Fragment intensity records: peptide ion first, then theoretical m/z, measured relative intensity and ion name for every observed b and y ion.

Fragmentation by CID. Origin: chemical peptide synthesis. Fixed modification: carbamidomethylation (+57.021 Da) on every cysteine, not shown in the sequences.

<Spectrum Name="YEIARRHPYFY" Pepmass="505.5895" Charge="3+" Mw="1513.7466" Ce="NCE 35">
<ions>
<peak moz="182.0812" rel="9" assignment="y1"/>
<peak moz="293.1132" rel="6" assignment="b2"/>
<peak moz="329.1496" rel="12" assignment="y2"/>
<peak moz="395.2219" rel="1" assignment="b6 2+"/>
<peak moz="406.1973" rel="8" assignment="b3"/>
<peak moz="463.7514" rel="17" assignment="b7 2+"/>
<peak moz="477.2344" rel="2" assignment="b4"/>
<peak moz="492.2129" rel="1" assignment="y3"/>
<peak moz="512.2778" rel="1" assignment="b8 2+"/>
<peak moz="519.7670" rel="1" assignment="y7 2+"/>
<peak moz="555.2856" rel="6" assignment="y8 2+"/>
<peak moz="589.2657" rel="5" assignment="y4"/>
<peak moz="593.8094" rel="39" assignment="b9 2+"/>
<peak moz="611.8276" rel="54" assignment="y9 2+"/>
<peak moz="633.3355" rel="1" assignment="b5"/>
<peak moz="667.3436" rel="100" assignment="b10 2+"/>
<peak moz="676.3489" rel="21" assignment="y10 2+"/>
<peak moz="726.3246" rel="1" assignment="y5"/>
<peak moz="789.4366" rel="1" assignment="b6"/>
<peak moz="882.4257" rel="1" assignment="y6"/>
<peak moz="926.4955" rel="1" assignment="b7"/>
</ions>
</Spectrum>

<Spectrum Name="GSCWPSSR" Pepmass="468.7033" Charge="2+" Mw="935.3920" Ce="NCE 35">
<ions>
<peak moz="145.0608" rel="1" assignment="b2"/>
<peak moz="175.1190" rel="2" assignment="y1"/>
<peak moz="223.6215" rel="2" assignment="y4 2+"/>
<peak moz="262.1510" rel="4" assignment="y2"/>
<peak moz="305.0914" rel="15" assignment="b3"/>
<peak moz="349.1830" rel="6" assignment="y3"/>
<peak moz="396.6765" rel="57" assignment="y6 2+"/>
<peak moz="440.1925" rel="14" assignment="y7 2+"/>
<peak moz="446.2358" rel="100" assignment="y4"/>
<peak moz="491.1707" rel="34" assignment="b4"/>
<peak moz="588.2235" rel="4" assignment="b5"/>
<peak moz="632.3151" rel="56" assignment="y5"/>
<peak moz="675.2555" rel="22" assignment="b6"/>
<peak moz="762.2875" rel="2" assignment="b7"/>
<peak moz="792.3458" rel="4" assignment="y6"/>
<peak moz="879.3777" rel="1" assignment="y7"/>
</ions>
</Spectrum>

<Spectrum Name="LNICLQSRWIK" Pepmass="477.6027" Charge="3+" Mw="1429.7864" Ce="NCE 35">
<ions>
<peak moz="147.1128" rel="1" assignment="y1"/>
<peak moz="228.1343" rel="22" assignment="b2"/>
<peak moz="260.1969" rel="1" assignment="y2"/>
<peak moz="301.6923" rel="1" assignment="y4 2+"/>
<peak moz="341.2183" rel="10" assignment="b3"/>
<peak moz="345.2083" rel="3" assignment="y5 2+"/>
<peak moz="409.2376" rel="8" assignment="y6 2+"/>
<peak moz="446.2762" rel="1" assignment="y3"/>
<peak moz="465.7796" rel="29" assignment="y7 2+"/>
<peak moz="493.2660" rel="1" assignment="b8 2+"/>
<peak moz="501.2490" rel="1" assignment="b4"/>
<peak moz="545.7949" rel="38" assignment="y8 2+"/>
<peak moz="586.3057" rel="1" assignment="b9 2+"/>
<peak moz="602.3370" rel="100" assignment="y9 2+"/>
<peak moz="602.3773" rel="100" assignment="y4"/>
<peak moz="614.3331" rel="1" assignment="b5"/>
<peak moz="642.8477" rel="2" assignment="b10 2+"/>
<peak moz="659.3585" rel="38" assignment="y10 2+"/>
<peak moz="689.4093" rel="1" assignment="y5"/>
<peak moz="742.3916" rel="1" assignment="b6"/>
<peak moz="817.4679" rel="1" assignment="y6"/>
<peak moz="930.5519" rel="1" assignment="y7"/>
<peak moz="985.5248" rel="1" assignment="b8"/>
<peak moz="1090.5826" rel="1" assignment="y8"/>
<peak moz="1171.6041" rel="1" assignment="b9"/>
</ions>
</Spectrum>

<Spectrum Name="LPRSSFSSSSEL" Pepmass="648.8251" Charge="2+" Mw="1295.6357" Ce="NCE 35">
<ions>
<peak moz="211.1441" rel="1" assignment="b2"/>
<peak moz="261.1445" rel="4" assignment="y2"/>
<peak moz="348.1765" rel="4" assignment="y3"/>
<peak moz="367.2452" rel="4" assignment="b3"/>
<peak moz="388.2085" rel="1" assignment="b7 2+"/>
<peak moz="431.7245" rel="1" assignment="b8 2+"/>
<peak moz="435.2086" rel="5" assignment="y4"/>
<peak moz="454.2773" rel="1" assignment="b4"/>
<peak moz="475.2405" rel="2" assignment="b9 2+"/>
<peak moz="518.7565" rel="7" assignment="b10 2+"/>
<peak moz="522.2406" rel="6" assignment="y5"/>
<peak moz="541.3093" rel="5" assignment="b5"/>
<peak moz="543.7567" rel="1" assignment="y10 2+"/>
<peak moz="583.2778" rel="100" assignment="b11 2+"/>
<peak moz="592.2831" rel="16" assignment="y11 2+"/>
<peak moz="609.2726" rel="6" assignment="y6"/>
<peak moz="688.3777" rel="17" assignment="b6"/>
<peak moz="756.3410" rel="2" assignment="y7"/>
<peak moz="775.4097" rel="15" assignment="b7"/>
<peak moz="843.3730" rel="1" assignment="y8"/>
<peak moz="862.4418" rel="17" assignment="b8"/>
<peak moz="930.4051" rel="2" assignment="y9"/>
<peak moz="949.4738" rel="20" assignment="b9"/>
<peak moz="1036.5059" rel="23" assignment="b10"/>
<peak moz="1086.5062" rel="2" assignment="y10"/>
<peak moz="1165.5483" rel="9" assignment="b11"/>
<peak moz="1183.5590" rel="1" assignment="y11"/>
</ions>
</Spectrum>

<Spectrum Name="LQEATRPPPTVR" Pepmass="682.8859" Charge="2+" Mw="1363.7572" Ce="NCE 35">
<ions>
<peak moz="242.1499" rel="7" assignment="b2"/>
<peak moz="274.1874" rel="1" assignment="y2"/>
<peak moz="333.7003" rel="1" assignment="y6 2+"/>
<peak moz="350.1928" rel="1" assignment="b6 2+"/>
<peak moz="371.1925" rel="4" assignment="b3"/>
<peak moz="375.2350" rel="1" assignment="y3"/>
<peak moz="398.7192" rel="1" assignment="b7 2+"/>
<peak moz="442.2296" rel="88" assignment="b4"/>
<peak moz="447.2456" rel="2" assignment="b8 2+"/>
<peak moz="462.2747" rel="1" assignment="y8 2+"/>
<peak moz="472.2878" rel="3" assignment="y4"/>
<peak moz="497.7932" rel="28" assignment="y9 2+"/>
<peak moz="543.2773" rel="5" assignment="b5"/>
<peak moz="546.2958" rel="1" assignment="b10 2+"/>
<peak moz="562.3146" rel="3" assignment="y10 2+"/>
<peak moz="569.3406" rel="26" assignment="y5"/>
<peak moz="626.3439" rel="5" assignment="y11 2+"/>
<peak moz="666.3933" rel="100" assignment="y6"/>
<peak moz="699.3784" rel="41" assignment="b6"/>
<peak moz="796.4312" rel="2" assignment="b7"/>
<peak moz="822.4944" rel="2" assignment="y7"/>
<peak moz="893.4839" rel="1" assignment="b8"/>
<peak moz="923.5421" rel="1" assignment="y8"/>
<peak moz="990.5367" rel="1" assignment="b9"/>
<peak moz="994.5792" rel="1" assignment="y9"/>
<peak moz="1091.5844" rel="5" assignment="b10"/>
<peak moz="1123.6218" rel="1" assignment="y10"/>
<peak moz="1190.6528" rel="18" assignment="b11"/>
</ions>
</Spectrum>

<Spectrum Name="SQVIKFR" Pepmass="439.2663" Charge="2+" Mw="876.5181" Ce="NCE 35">
<ions>
<peak moz="175.1190" rel="7" assignment="y1"/>
<peak moz="216.0979" rel="73" assignment="b2"/>
<peak moz="278.6763" rel="1" assignment="b5 2+"/>
<peak moz="282.1868" rel="1" assignment="y4 2+"/>
<peak moz="315.1663" rel="34" assignment="b3"/>
<peak moz="322.1874" rel="23" assignment="y2"/>
<peak moz="331.7210" rel="21" assignment="y5 2+"/>
<peak moz="352.2105" rel="1" assignment="b6 2+"/>
<peak moz="395.7503" rel="6" assignment="y6 2+"/>
<peak moz="428.2504" rel="5" assignment="b4"/>
<peak moz="450.2823" rel="39" assignment="y3"/>
<peak moz="556.3453" rel="1" assignment="b5"/>
<peak moz="563.3664" rel="88" assignment="y4"/>
<peak moz="662.4348" rel="100" assignment="y5"/>
<peak moz="703.4138" rel="5" assignment="b6"/>
<peak moz="790.4934" rel="1" assignment="y6"/>
</ions>
</Spectrum>

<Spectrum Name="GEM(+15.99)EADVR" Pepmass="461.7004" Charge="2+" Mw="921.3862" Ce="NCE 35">
<ions>
<peak moz="175.1190" rel="6" assignment="y1"/>
<peak moz="187.0713" rel="5" assignment="b2"/>
<peak moz="274.1874" rel="21" assignment="y2"/>
<peak moz="295.1506" rel="1" assignment="y5 2+"/>
<peak moz="334.1067" rel="4" assignment="b3"/>
<peak moz="368.6683" rel="33" assignment="y6 2+"/>
<peak moz="389.2143" rel="7" assignment="y3"/>
<peak moz="433.1896" rel="100" assignment="y7 2+"/>
<peak moz="463.1493" rel="1" assignment="b4"/>
<peak moz="534.1865" rel="5" assignment="b5"/>
<peak moz="589.2940" rel="10" assignment="y5"/>
<peak moz="649.2134" rel="9" assignment="b6"/>
<peak moz="736.3294" rel="11" assignment="y6"/>
<peak moz="748.2818" rel="3" assignment="b7"/>
<peak moz="865.3720" rel="1" assignment="y7"/>
</ions>
</Spectrum>

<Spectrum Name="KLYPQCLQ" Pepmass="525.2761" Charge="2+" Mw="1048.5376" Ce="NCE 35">
<ions>
<peak moz="147.0764" rel="1" assignment="y1"/>
<peak moz="242.1863" rel="6" assignment="b2"/>
<peak moz="260.1605" rel="3" assignment="y2"/>
<peak moz="315.6841" rel="1" assignment="b5 2+"/>
<peak moz="395.6995" rel="1" assignment="b6 2+"/>
<peak moz="405.2496" rel="77" assignment="b3"/>
<peak moz="420.1911" rel="5" assignment="y3"/>
<peak moz="452.2415" rel="3" assignment="b7 2+"/>
<peak moz="502.3024" rel="3" assignment="b4"/>
<peak moz="548.2497" rel="1" assignment="y4"/>
<peak moz="630.3610" rel="6" assignment="b5"/>
<peak moz="645.3025" rel="100" assignment="y5"/>
<peak moz="790.3916" rel="6" assignment="b6"/>
<peak moz="808.3658" rel="17" assignment="y6"/>
<peak moz="903.4757" rel="22" assignment="b7"/>
<peak moz="921.4499" rel="1" assignment="y7"/>
</ions>
</Spectrum>

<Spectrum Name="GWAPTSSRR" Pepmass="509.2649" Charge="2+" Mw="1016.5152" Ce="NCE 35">
<ions>
<peak moz="175.1190" rel="15" assignment="y1"/>
<peak moz="244.1080" rel="52" assignment="b2"/>
<peak moz="253.1457" rel="2" assignment="y4 2+"/>
<peak moz="303.6695" rel="1" assignment="y5 2+"/>
<peak moz="315.1452" rel="12" assignment="b3"/>
<peak moz="331.2201" rel="3" assignment="y2"/>
<peak moz="352.1959" rel="100" assignment="y6 2+"/>
<peak moz="387.7145" rel="46" assignment="y7 2+"/>
<peak moz="412.1979" rel="1" assignment="b4"/>
<peak moz="418.2521" rel="2" assignment="y3"/>
<peak moz="422.2090" rel="1" assignment="b8 2+"/>
<peak moz="480.7541" rel="9" assignment="y8 2+"/>
<peak moz="505.2841" rel="1" assignment="y4"/>
<peak moz="513.2456" rel="1" assignment="b5"/>
<peak moz="600.2776" rel="3" assignment="b6"/>
<peak moz="606.3318" rel="4" assignment="y5"/>
<peak moz="687.3097" rel="23" assignment="b7"/>
<peak moz="703.3846" rel="36" assignment="y6"/>
<peak moz="774.4217" rel="8" assignment="y7"/>
<peak moz="843.4108" rel="25" assignment="b8"/>
<peak moz="960.5010" rel="1" assignment="y8"/>
</ions>
</Spectrum>

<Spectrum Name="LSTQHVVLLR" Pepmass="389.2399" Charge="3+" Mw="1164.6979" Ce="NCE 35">
<ions>
<peak moz="175.1190" rel="1" assignment="y1"/>
<peak moz="201.1234" rel="11" assignment="b2"/>
<peak moz="201.1472" rel="11" assignment="y3 2+"/>
<peak moz="250.6814" rel="1" assignment="y4 2+"/>
<peak moz="284.1479" rel="2" assignment="b5 2+"/>
<peak moz="288.2030" rel="1" assignment="y2"/>
<peak moz="300.2156" rel="2" assignment="y5 2+"/>
<peak moz="302.1711" rel="1" assignment="b3"/>
<peak moz="333.6821" rel="2" assignment="b6 2+"/>
<peak moz="368.7451" rel="6" assignment="y6 2+"/>
<peak moz="383.2163" rel="9" assignment="b7 2+"/>
<peak moz="401.2871" rel="7" assignment="y3"/>
<peak moz="432.7743" rel="2" assignment="y7 2+"/>
<peak moz="439.7584" rel="1" assignment="b8 2+"/>
<peak moz="483.2982" rel="100" assignment="y8 2+"/>
<peak moz="496.3004" rel="1" assignment="b9 2+"/>
<peak moz="500.3555" rel="8" assignment="y4"/>
<peak moz="526.8142" rel="88" assignment="y9 2+"/>
<peak moz="567.2885" rel="2" assignment="b5"/>
<peak moz="599.4239" rel="2" assignment="y5"/>
<peak moz="666.3569" rel="1" assignment="b6"/>
<peak moz="736.4828" rel="2" assignment="y6"/>
<peak moz="765.4254" rel="1" assignment="b7"/>
<peak moz="864.5414" rel="1" assignment="y7"/>
<peak moz="878.5094" rel="1" assignment="b8"/>
</ions>
</Spectrum>

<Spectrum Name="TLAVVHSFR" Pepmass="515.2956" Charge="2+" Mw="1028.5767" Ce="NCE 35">
<ions>
<peak moz="175.1190" rel="10" assignment="y1"/>
<peak moz="215.1390" rel="23" assignment="b2"/>
<peak moz="286.1761" rel="32" assignment="b3"/>
<peak moz="311.1896" rel="3" assignment="b6 2+"/>
<peak moz="322.1874" rel="3" assignment="y2"/>
<peak moz="323.1770" rel="6" assignment="y5 2+"/>
<peak moz="372.7112" rel="13" assignment="y6 2+"/>
<peak moz="385.2445" rel="34" assignment="b4"/>
<peak moz="408.2298" rel="100" assignment="y7 2+"/>
<peak moz="409.2194" rel="32" assignment="y3"/>
<peak moz="428.2398" rel="4" assignment="b8 2+"/>
<peak moz="464.7718" rel="19" assignment="y8 2+"/>
<peak moz="484.3130" rel="36" assignment="b5"/>
<peak moz="546.2783" rel="55" assignment="y4"/>
<peak moz="621.3719" rel="18" assignment="b6"/>
<peak moz="645.3467" rel="64" assignment="y5"/>
<peak moz="708.4039" rel="9" assignment="b7"/>
<peak moz="744.4152" rel="30" assignment="y6"/>
<peak moz="815.4523" rel="51" assignment="y7"/>
<peak moz="855.4723" rel="4" assignment="b8"/>
<peak moz="928.5363" rel="1" assignment="y8"/>
</ions>
</Spectrum>